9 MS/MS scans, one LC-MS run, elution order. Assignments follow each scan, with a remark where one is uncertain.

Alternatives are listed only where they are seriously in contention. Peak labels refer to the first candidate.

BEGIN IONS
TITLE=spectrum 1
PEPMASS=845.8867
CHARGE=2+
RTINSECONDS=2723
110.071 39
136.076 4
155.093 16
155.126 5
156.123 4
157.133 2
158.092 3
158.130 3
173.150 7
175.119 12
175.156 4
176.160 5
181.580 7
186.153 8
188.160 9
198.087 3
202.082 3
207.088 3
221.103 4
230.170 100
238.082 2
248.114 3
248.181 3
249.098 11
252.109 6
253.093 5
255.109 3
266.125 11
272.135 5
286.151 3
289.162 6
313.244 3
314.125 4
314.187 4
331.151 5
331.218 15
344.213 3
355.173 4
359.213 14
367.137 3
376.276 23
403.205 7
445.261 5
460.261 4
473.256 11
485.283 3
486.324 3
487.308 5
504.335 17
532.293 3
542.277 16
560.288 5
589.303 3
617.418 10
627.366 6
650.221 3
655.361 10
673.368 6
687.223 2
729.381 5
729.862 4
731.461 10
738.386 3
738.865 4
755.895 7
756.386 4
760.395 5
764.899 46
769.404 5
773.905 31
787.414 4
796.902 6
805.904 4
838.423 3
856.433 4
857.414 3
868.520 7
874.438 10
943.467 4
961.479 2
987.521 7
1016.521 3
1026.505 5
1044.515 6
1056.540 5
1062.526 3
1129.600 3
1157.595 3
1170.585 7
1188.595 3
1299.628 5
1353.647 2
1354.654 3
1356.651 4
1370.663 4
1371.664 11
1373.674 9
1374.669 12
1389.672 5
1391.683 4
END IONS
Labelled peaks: 175.119 y1, 289.162 y2, 359.213 b1, 473.256 b2, 560.288 b3, 673.368 b4, 787.414 b5, 874.438 b6, 961.479 b7, 158.092 y1-NH3, 272.135 y2-NH3, 485.283 y4-CH4SO, 542.277 b3-H2O, 655.361 b4-H2O, 769.404 b5-H2O, 856.433 b6-H2O, 857.414 b6-NH3, 943.467 b7-H2O, 1044.515 b8-H3PO4, 1157.595 b9-H3PO4, 331.218 a1, 445.261 a2, 532.293 a3, 796.902 parent-H3PO4++, 230.170 whole tag
Sequence: (tmt)-ENSINSST(ph)LM(ox)NR
ID confidence: leaning
Alternatives: (tmt)-ENSINSS(ph)TLM(ox)NR - doubtful; (tmt)-ENSINS(ph)STLM(ox)NR - doubtful
The doubt is over which residue is modified.

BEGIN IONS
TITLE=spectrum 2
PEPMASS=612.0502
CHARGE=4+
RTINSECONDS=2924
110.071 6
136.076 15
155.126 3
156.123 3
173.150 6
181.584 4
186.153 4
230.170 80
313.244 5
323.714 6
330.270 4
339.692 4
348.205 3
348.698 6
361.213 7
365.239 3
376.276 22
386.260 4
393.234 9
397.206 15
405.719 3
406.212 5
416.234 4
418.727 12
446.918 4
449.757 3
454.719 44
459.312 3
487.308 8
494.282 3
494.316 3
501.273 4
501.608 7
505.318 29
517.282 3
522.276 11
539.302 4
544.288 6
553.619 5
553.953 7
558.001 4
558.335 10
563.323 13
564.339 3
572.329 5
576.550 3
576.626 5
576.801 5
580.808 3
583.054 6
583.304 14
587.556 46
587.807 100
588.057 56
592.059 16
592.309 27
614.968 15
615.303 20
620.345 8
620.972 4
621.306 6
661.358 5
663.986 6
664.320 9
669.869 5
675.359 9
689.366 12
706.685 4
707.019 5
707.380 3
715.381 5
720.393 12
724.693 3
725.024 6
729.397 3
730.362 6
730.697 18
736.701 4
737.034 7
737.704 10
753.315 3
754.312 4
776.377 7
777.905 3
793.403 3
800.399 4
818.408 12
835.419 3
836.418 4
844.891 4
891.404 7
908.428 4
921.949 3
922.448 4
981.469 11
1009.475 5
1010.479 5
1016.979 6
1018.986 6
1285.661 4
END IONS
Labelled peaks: 376.276 y1, 505.318 y2, 620.345 y3, 393.234 b1, 522.276 b2, 339.692 b3++, 793.403 b4, 397.206 b4++, 908.428 b5, 454.719 b5++, 1009.475 b6, 553.619 b9+++, 487.308 y2-H2O, 689.366 y4-H3PO4, 818.408 y5-H3PO4, 981.469 y6-H3PO4, 669.869 y7-H3PO4++, 720.393 y8-H3PO4++, 777.905 y9-H3PO4++, 835.419 y10-H3PO4++, 776.377 b4-NH3, 891.404 b5-NH3, 675.359 b7-NH3++, 921.949 b11-H3PO4++, 365.239 a1, 494.282 a2, 587.556 parent-H3PO4++++, 136.076 imm(Y), 230.170 whole tag, 553.953 b9+++ iso1, 587.807 parent-H3PO4++++ iso1, 588.057 parent-H3PO4++++ iso2, 922.448 b11-H3PO4++ iso1, 1010.479 b6 iso1
Sequence: (tmt)-YERDDTK(tmt)YES(ph)DEK(tmt)
ID confidence: fairly confident
Alternatives: (tmt)-YERDDT(ph)K(tmt)YESDEK(tmt) - doubtful
The doubt is over which residue is modified.

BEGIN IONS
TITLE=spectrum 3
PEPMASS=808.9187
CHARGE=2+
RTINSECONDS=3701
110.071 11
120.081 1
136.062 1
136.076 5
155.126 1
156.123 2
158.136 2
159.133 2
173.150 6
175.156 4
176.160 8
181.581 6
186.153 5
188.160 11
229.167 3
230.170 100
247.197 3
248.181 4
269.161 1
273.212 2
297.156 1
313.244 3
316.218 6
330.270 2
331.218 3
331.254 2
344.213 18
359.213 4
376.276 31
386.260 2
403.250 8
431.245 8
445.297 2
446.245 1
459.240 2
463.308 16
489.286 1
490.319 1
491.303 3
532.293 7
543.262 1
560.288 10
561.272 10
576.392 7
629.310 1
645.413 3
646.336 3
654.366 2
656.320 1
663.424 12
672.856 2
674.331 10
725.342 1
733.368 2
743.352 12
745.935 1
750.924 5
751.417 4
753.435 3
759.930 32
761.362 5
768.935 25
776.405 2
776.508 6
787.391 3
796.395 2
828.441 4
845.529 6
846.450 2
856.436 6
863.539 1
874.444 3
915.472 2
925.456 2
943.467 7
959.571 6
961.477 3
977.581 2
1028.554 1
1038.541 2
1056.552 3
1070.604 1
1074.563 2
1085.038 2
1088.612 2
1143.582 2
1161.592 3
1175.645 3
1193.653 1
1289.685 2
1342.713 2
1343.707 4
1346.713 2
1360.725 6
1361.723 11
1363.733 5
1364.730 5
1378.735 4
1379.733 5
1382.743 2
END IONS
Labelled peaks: 376.276 y1, 463.308 y2, 576.392 y3, 663.424 y4, 776.508 y5, 344.213 b1, 431.245 b2, 560.288 b3, 674.331 b4, 445.297 y2-H2O, 645.413 y4-H2O, 845.529 y6-H3PO4, 959.571 y7-H3PO4, 1088.612 y8-H3PO4, 1175.645 y9-H3PO4, 543.262 b3-NH3, 656.320 b4-H2O, 743.352 b5-H3PO4, 856.436 b6-H3PO4, 943.467 b7-H3PO4, 1056.552 b8-H3PO4, 1143.582 b9-H3PO4, 316.218 a1, 403.250 a2, 532.293 a3, 646.336 a4, 759.930 parent-H3PO4++, 230.170 whole tag
Sequence: (tmt)-NSENS(ph)LSLSK(tmt)
ID confidence: fairly confident

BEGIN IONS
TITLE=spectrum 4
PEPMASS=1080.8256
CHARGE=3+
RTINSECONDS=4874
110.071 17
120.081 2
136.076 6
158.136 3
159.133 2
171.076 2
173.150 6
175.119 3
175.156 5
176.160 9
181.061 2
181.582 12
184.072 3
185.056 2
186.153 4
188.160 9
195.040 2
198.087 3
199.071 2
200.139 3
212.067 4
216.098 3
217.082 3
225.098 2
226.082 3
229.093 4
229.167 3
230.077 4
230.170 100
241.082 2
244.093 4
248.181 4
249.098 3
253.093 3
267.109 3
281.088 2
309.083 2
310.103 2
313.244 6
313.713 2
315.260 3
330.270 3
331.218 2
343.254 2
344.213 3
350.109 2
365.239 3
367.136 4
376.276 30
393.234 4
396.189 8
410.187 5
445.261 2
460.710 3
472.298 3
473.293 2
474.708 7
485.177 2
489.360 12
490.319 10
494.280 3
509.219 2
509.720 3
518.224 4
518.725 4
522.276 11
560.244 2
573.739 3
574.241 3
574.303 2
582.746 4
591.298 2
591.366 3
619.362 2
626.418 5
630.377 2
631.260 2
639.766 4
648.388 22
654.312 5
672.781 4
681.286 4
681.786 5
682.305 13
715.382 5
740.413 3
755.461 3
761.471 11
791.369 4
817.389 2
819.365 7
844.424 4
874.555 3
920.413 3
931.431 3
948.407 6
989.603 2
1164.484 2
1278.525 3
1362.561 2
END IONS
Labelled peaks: 376.276 y1, 490.319 y2, 591.366 y3, 648.388 y4, 761.471 y5, 874.555 y6, 393.234 b1, 522.276 b2, 682.305 b3, 819.365 b4, 410.187 b4++, 948.407 b5, 474.708 b5++, 518.224 b6++, 1164.484 b7, 582.746 b7++, 1278.525 b8, 639.766 b8++, 473.293 y2-NH3, 630.377 y4-H2O, 509.219 b6-H2O++, 573.739 b7-H2O++, 681.286 b9-H3PO4++, 365.239 a1, 494.280 a2, 654.312 a3, 791.369 a4, 920.413 a5, 110.071 imm(H), 136.076 imm(Y), 230.170 whole tag, 518.725 b6++ iso1, 574.241 b7-H2O++ iso1, 681.786 b9-H3PO4++ iso1
Sequence: (tmt)-YEC(cam)HESENT(ph)VSSNNYENIIGTNK(tmt)
ID confidence: leaning
Alternatives: (tmt)-YEC(cam)HESENTVSSNNY(ph)ENIIGTNK(tmt) - doubtful; (tmt)-YEC(cam)HESENTVSS(ph)NNYENIIGTNK(tmt) - doubtful; (tmt)-YEC(cam)HESENTVS(ph)SNNYENIIGTNK(tmt) - doubtful
The doubt is over which residue is modified.

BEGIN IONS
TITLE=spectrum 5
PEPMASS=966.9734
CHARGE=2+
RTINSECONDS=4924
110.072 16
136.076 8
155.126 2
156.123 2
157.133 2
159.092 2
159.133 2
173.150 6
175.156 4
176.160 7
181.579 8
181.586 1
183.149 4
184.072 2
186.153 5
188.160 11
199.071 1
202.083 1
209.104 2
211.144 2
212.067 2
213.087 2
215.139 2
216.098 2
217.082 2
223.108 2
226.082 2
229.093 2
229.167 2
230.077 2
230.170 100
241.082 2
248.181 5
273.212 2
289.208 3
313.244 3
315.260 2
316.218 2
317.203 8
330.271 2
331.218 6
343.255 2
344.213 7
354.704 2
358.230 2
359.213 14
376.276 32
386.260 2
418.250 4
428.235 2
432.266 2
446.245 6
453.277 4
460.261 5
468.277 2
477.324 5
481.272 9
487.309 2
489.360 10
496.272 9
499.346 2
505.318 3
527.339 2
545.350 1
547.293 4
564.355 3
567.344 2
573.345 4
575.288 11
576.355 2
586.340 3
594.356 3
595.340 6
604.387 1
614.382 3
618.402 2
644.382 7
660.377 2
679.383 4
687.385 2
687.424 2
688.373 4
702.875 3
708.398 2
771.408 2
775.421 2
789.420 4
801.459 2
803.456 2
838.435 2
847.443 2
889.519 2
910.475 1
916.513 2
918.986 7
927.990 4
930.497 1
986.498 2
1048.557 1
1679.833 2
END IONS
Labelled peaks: 376.276 y1, 489.360 y2, 618.402 y3, 317.203 b1, 446.245 b2, 575.288 b3, 688.373 b4, 789.420 b5, 687.424 y4-H3PO4, 428.235 b2-H2O, 771.408 b5-H2O, 289.208 a1, 418.250 a2, 547.293 a3, 660.377 a4, 230.170 whole tag
Sequence: (tmt)-SEELTMNNS(ph)ELK(tmt)
ID confidence: confident

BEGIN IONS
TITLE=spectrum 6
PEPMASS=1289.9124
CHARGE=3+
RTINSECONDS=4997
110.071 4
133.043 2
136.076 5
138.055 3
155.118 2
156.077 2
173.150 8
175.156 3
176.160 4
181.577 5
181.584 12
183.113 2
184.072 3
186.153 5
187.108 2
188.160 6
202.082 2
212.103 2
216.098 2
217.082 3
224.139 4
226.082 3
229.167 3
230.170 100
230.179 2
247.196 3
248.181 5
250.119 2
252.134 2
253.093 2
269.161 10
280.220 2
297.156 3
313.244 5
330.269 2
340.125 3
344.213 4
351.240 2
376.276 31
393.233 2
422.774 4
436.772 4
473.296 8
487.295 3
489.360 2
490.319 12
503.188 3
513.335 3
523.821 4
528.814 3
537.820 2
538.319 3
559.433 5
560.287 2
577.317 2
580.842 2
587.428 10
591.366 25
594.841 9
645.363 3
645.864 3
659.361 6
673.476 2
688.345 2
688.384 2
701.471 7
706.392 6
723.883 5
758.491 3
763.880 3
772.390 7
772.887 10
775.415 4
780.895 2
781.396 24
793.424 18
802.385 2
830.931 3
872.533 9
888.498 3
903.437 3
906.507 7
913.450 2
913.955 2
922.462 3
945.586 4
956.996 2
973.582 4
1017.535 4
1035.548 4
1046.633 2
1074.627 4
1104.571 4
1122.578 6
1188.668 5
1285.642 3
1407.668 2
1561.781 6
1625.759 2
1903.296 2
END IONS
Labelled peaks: 376.276 y1, 490.319 y2, 591.366 y3, 706.392 y4, 793.424 y5, 906.507 y6, 1035.548 y7, 1122.578 y8, 1285.642 y9, 587.428 b1, 701.471 b2, 351.240 b2++, 758.491 b3, 872.533 b4, 436.772 b4++, 973.582 b5, 487.295 b5++, 1074.627 b6, 537.820 b6++, 1188.668 b7, 594.841 b7++, 659.361 b8++, 723.883 b9++, 1561.781 b10, 781.396 b10++, 830.931 b11++, 473.296 y2-NH3, 688.384 y4-H2O, 775.415 y5-H2O, 888.498 y6-H2O, 1017.535 y7-H2O, 1104.571 y8-H2O, 528.814 b6-H2O++, 772.390 b10-H2O++, 772.887 b10-NH3++, 922.462 b13-H3PO4++, 559.433 a1, 673.476 a2, 945.586 a5, 1046.633 a6, 184.072 int. SN-H2O, 202.082 int. SN, 216.098 int. NT, 217.082 int. SE, 133.043 imm(C(cam)), 136.076 imm(Y), 230.170 whole tag
Sequence: (tmt)-K(tmt)NGNTTNEEDVNS(ph)LC(cam)S(ph)SNYSEISDTNK(tmt)
ID confidence: tentative
Alternatives: (tmt)-K(tmt)NGNTTNEEDVNS(ph)LC(cam)SS(ph)NYSEISDTNK(tmt) - tentative; (tmt)-K(tmt)NGNTTNEEDVNSLC(cam)S(ph)S(ph)NYSEISDTNK(tmt) - doubtful
The doubt is over which residue is modified.

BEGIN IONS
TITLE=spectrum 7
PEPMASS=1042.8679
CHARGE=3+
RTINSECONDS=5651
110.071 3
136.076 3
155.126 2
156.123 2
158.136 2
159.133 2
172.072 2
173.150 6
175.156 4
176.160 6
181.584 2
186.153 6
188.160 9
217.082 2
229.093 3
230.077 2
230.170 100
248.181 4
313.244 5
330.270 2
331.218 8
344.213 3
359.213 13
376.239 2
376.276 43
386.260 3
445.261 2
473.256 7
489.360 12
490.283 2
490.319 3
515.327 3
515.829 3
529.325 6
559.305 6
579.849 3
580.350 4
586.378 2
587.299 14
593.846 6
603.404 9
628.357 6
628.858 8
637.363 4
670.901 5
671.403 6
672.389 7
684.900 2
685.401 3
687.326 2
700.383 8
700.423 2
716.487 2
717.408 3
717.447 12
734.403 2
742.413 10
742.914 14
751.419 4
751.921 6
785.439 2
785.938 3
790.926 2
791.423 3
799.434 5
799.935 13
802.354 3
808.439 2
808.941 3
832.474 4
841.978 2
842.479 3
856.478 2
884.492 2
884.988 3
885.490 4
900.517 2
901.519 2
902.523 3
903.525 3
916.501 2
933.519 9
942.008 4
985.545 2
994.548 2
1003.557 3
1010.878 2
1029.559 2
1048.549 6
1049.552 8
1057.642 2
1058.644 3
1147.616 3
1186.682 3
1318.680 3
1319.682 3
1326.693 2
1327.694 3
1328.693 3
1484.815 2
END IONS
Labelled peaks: 376.276 y1, 489.360 y2, 603.404 y3, 717.447 y4, 832.474 y5, 933.519 y6, 1048.549 y7, 1147.616 y8, 1318.680 y10, 359.213 b1, 473.256 b2, 587.299 b3, 700.383 b4, 1057.642 b5, 529.325 b5++, 1186.682 b6, 593.846 b6++, 586.378 y3-NH3, 700.423 y4-NH3, 916.501 y6-NH3, 628.357 b7-H3PO4++, 684.900 b8-H3PO4++, 742.413 b9-H3PO4++, 799.434 b10-H3PO4++, 884.492 b12-H3PO4++, 331.218 a1, 445.261 a2, 559.305 a3, 672.389 a4, 230.170 whole tag, 628.858 b7-H3PO4++ iso1, 685.401 b8-H3PO4++ iso1, 742.914 b9-H3PO4++ iso1, 884.988 b12-H3PO4++ iso1, 885.490 b12-H3PO4++ iso2, 1049.552 y7 iso1, 1058.644 b5 iso1, 1319.682 y10 iso1
Sequence: (tmt)-ENNLK(tmt)ES(ph)IDNLGNVDTDNNIK(tmt)
ID confidence: confident

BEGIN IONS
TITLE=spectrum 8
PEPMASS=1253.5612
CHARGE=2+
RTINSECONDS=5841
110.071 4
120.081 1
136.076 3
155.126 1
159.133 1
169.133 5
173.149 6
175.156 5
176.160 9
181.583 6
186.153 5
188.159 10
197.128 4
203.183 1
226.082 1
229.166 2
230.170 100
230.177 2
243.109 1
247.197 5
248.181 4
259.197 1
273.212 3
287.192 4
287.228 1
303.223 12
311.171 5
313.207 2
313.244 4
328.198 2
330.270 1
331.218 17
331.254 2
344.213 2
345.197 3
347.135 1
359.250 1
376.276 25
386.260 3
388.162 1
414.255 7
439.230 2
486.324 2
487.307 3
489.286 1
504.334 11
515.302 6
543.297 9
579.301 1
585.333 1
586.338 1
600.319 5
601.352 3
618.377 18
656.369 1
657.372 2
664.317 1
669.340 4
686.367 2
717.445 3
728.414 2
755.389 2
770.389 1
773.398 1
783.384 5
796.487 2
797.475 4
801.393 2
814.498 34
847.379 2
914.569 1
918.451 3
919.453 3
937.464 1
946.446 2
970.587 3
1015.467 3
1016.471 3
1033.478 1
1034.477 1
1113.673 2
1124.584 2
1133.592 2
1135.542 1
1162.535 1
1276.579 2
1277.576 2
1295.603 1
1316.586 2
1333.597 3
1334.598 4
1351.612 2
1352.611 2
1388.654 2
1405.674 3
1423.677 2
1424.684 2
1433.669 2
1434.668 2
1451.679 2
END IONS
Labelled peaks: 376.276 y1, 504.334 y2, 618.377 y3, 717.445 y4, 814.498 y5, 970.587 y7, 331.218 b1, 664.317 b4, 359.250 y1-NH3, 486.324 y2-H2O, 487.307 y2-NH3, 601.352 y3-NH3, 797.475 y5-NH3, 414.255 b2-CH4SO, 543.297 b3-CH4SO, 600.319 b4-CH4SO, 847.379 b6-H3PO4, 303.223 a1, 579.301 a3, 311.171 int. PVN, 439.230 int. PVNQ, 120.081 imm(F), 136.076 imm(Y), 230.170 whole tag
Sequence: (tmt)-TM(ox)EGS(ph)NYS(ph)FNGVPVNQK(tmt)
ID confidence: doubtful
Alternatives: (tmt)-TM(ox)EGSNY(ph)S(ph)FNGVPVNQK(tmt) - doubtful; (tmt)-TM(ox)EGS(ph)NY(ph)SFNGVPVNQK(tmt) - doubtful
The doubt is over which residue is modified.

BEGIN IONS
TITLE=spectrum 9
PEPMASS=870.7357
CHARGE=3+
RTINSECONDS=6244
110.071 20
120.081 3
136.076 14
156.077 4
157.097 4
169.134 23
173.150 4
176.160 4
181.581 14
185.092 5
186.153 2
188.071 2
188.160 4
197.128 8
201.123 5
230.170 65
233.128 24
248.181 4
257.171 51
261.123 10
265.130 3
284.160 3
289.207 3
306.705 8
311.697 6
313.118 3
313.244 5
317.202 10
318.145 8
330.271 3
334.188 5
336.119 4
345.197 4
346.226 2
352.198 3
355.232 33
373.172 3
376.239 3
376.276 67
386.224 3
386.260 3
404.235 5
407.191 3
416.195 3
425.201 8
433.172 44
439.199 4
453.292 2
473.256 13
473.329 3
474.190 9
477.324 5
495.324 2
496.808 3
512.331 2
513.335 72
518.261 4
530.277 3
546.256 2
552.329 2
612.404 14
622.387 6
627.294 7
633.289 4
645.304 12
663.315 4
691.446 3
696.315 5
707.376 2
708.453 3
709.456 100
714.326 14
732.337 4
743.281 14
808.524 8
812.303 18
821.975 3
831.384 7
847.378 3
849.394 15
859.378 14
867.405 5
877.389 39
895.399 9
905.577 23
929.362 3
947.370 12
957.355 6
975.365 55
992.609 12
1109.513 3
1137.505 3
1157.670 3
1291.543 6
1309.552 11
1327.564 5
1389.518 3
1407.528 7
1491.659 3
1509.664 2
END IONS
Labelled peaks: 376.276 y1, 513.335 y2, 257.171 y2++, 612.404 y3, 306.705 y3++, 709.456 y4, 355.232 y4++, 808.524 y5, 905.577 y6, 453.292 y6++, 992.609 y7, 496.808 y7++, 317.202 b1, 404.235 b2, 743.281 b5, 495.324 y2-H2O, 691.446 y4-H2O, 386.224 b2-H2O, 473.256 b3-H3PO4, 530.277 b4-H3PO4, 645.304 b5-H3PO4, 732.337 b6-H3PO4, 812.303 b6-H2O, 895.399 b7-H3PO4, 975.365 b7-H2O, 1407.528 b11-H3PO4, 289.207 a1, 376.239 a2, 157.097 int. SP-CO, 169.134 int. PV-CO, 185.092 int. SP, 197.128 int. PV, 201.123 int. IS, 233.128 int. YP-CO, 261.123 int. YP, 284.160 int. SPV, 334.188 int. PVH, 373.172 int. GDIS, 110.071 imm(H), 136.076 imm(Y), 230.170 whole tag
Sequence: (tmt)-SSS(ph)GDSYPY(ph)GDISPVPVHK(tmt)
ID confidence: fairly confident
Alternatives: (tmt)-SSS(ph)GDSY(ph)PYGDISPVPVHK(tmt) - doubtful
The doubt is over which residue is modified.

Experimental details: Derived from Plasmodium falciparum 3D7. Sample details: strain: 3D7 DiCre PP7-HA:loxP; material: schizonts (saponin-lysed parasite pellet); medium: RPMI 1640 with Albumax II in human erythrocytes; extract: SMOAC phosphopeptide enrichment, basic reversed-phase fractionation; tmt channels: vehicle (DMSO) vs rapamycin-induced PP7 disruption, 5 each; fraction: fraction 4. The proteins were cleaved with trypsin. The mass spectrometer used was Orbitrap Eclipse, with HCD as the fragmentation method.